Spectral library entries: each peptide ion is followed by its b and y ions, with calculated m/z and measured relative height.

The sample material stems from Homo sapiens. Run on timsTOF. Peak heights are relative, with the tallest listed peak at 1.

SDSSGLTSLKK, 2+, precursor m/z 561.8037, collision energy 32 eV
m/z=290.098, relInt=0.776, annotation=b3
m/z=475.324, relInt=1.000, annotation=y4
m/z=547.236, relInt=0.570, annotation=b6
m/z=576.372, relInt=0.757, annotation=y5
m/z=746.477, relInt=0.851, annotation=y7
m/z=833.509, relInt=0.589, annotation=y8
m/z=920.541, relInt=0.626, annotation=y9
m/z=976.495, relInt=0.448, annotation=b10
m/z=1035.568, relInt=0.448, annotation=y10

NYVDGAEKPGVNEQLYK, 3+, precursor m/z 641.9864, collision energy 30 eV
m/z=278.114, relInt=0.283, annotation=b2
m/z=492.209, relInt=0.525, annotation=b4
m/z=688.364, relInt=0.375, annotation=y12(2+)
m/z=716.875, relInt=0.642, annotation=y13(2+)
m/z=774.389, relInt=0.917, annotation=y14(2+)
m/z=794.404, relInt=0.450, annotation=y6
m/z=823.923, relInt=1.000, annotation=y15(2+)
m/z=950.494, relInt=0.333, annotation=y8
m/z=974.458, relInt=0.367, annotation=b9
m/z=1047.547, relInt=0.692, annotation=y9

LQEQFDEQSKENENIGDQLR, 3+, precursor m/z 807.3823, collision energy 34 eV
m/z=242.150, relInt=0.427, annotation=b2
m/z=588.310, relInt=0.890, annotation=y5
m/z=646.320, relInt=1.000, annotation=b5
m/z=761.346, relInt=0.646, annotation=b6
m/z=830.400, relInt=0.792, annotation=y14(2+)
m/z=860.376, relInt=0.512, annotation=b14(2+)
m/z=961.448, relInt=0.744, annotation=y16(2+)
m/z=1025.477, relInt=0.549, annotation=y17(2+)
m/z=1089.999, relInt=0.439, annotation=y18(2+)

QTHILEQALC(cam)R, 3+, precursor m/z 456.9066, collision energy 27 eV
m/z=335.150, relInt=0.828, annotation=y2
m/z=361.695, relInt=1.000, annotation=b6(2+)
m/z=367.172, relInt=0.805, annotation=b3
m/z=448.234, relInt=0.648, annotation=y3
m/z=480.257, relInt=0.422, annotation=b4
m/z=519.271, relInt=0.461, annotation=y4
m/z=593.341, relInt=0.617, annotation=b5
m/z=647.329, relInt=0.234, annotation=y5
m/z=722.383, relInt=0.602, annotation=b6
m/z=776.372, relInt=0.430, annotation=y6
m/z=850.442, relInt=0.086, annotation=b7

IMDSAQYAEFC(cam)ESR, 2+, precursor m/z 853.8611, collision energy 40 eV
m/z=262.151, relInt=0.681, annotation=y2
m/z=360.159, relInt=0.617, annotation=b3
m/z=447.191, relInt=0.702, annotation=b4
m/z=551.224, relInt=1.000, annotation=y4
m/z=646.286, relInt=0.542, annotation=b6
m/z=698.293, relInt=0.776, annotation=y5
m/z=809.350, relInt=0.713, annotation=b7
m/z=827.335, relInt=0.745, annotation=y6
m/z=898.372, relInt=0.575, annotation=y7
m/z=1061.436, relInt=0.713, annotation=y8
m/z=1189.494, relInt=0.542, annotation=y9

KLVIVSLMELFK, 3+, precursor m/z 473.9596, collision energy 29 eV
m/z=294.181, relInt=0.245, annotation=y2
m/z=341.255, relInt=0.467, annotation=b3
m/z=407.265, relInt=0.317, annotation=y3
m/z=454.339, relInt=0.677, annotation=b4
m/z=536.308, relInt=0.168, annotation=y4
m/z=553.407, relInt=0.299, annotation=b5
m/z=640.439, relInt=0.503, annotation=b6
m/z=667.348, relInt=1.000, annotation=y5
m/z=753.523, relInt=0.407, annotation=b7
m/z=780.432, relInt=0.311, annotation=y6
m/z=867.464, relInt=0.419, annotation=y7
m/z=966.533, relInt=0.222, annotation=y8
m/z=1013.606, relInt=0.186, annotation=b9

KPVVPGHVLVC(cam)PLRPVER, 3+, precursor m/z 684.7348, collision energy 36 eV
m/z=325.223, relInt=0.716, annotation=b3
m/z=424.292, relInt=0.512, annotation=b4
m/z=433.764, relInt=0.646, annotation=y7(2+)
m/z=500.283, relInt=0.583, annotation=y4
m/z=521.345, relInt=0.402, annotation=b5
m/z=642.368, relInt=1.000, annotation=b12(2+)
m/z=766.430, relInt=0.394, annotation=y13(2+)
m/z=814.956, relInt=0.905, annotation=y14(2+)
m/z=864.491, relInt=0.606, annotation=y15(2+)
m/z=914.025, relInt=0.795, annotation=y16(2+)
m/z=962.551, relInt=0.480, annotation=y17(2+)
m/z=1337.772, relInt=0.575, annotation=y11

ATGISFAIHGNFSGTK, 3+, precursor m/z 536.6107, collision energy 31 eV
m/z=305.182, relInt=0.615, annotation=y3
m/z=392.214, relInt=0.646, annotation=y4
m/z=424.206, relInt=0.750, annotation=y8(2+)
m/z=516.267, relInt=0.906, annotation=y10(2+)
m/z=539.282, relInt=0.656, annotation=y5
m/z=589.801, relInt=0.219, annotation=y11(2+)
m/z=633.317, relInt=0.688, annotation=y12(2+)
m/z=653.325, relInt=0.469, annotation=y6
m/z=710.347, relInt=1.000, annotation=y7
m/z=718.370, relInt=0.958, annotation=y14(2+)
m/z=731.360, relInt=0.573, annotation=b15(2+)
m/z=768.894, relInt=0.354, annotation=y15(2+)
m/z=847.406, relInt=0.990, annotation=y8
m/z=960.490, relInt=0.438, annotation=y9
m/z=1031.527, relInt=0.104, annotation=y10
m/z=1178.595, relInt=0.698, annotation=y11
m/z=1265.627, relInt=0.260, annotation=y12

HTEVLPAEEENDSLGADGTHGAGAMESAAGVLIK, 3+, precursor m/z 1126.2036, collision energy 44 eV
m/z=368.156, relInt=0.719, annotation=b3
m/z=467.225, relInt=0.865, annotation=b4
m/z=580.309, relInt=0.312, annotation=b5
m/z=785.406, relInt=0.729, annotation=y17(2+)
m/z=1006.484, relInt=0.594, annotation=b9
m/z=1121.542, relInt=1.000, annotation=y24(2+)
m/z=1217.656, relInt=0.583, annotation=y13
m/z=1274.677, relInt=0.417, annotation=y14

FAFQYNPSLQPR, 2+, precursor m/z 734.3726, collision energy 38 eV
m/z=272.172, relInt=0.395, annotation=y2
m/z=366.181, relInt=0.860, annotation=b3
m/z=400.230, relInt=0.474, annotation=y3
m/z=494.240, relInt=0.324, annotation=b4
m/z=513.314, relInt=0.465, annotation=y4
m/z=600.346, relInt=0.202, annotation=y5
m/z=657.303, relInt=0.816, annotation=b5
m/z=697.399, relInt=1.000, annotation=y6
m/z=771.346, relInt=0.211, annotation=b6
m/z=811.442, relInt=0.728, annotation=y7
m/z=974.505, relInt=0.728, annotation=y8
m/z=1068.515, relInt=0.456, annotation=b9
m/z=1102.564, relInt=0.290, annotation=y9
m/z=1249.632, relInt=0.324, annotation=y10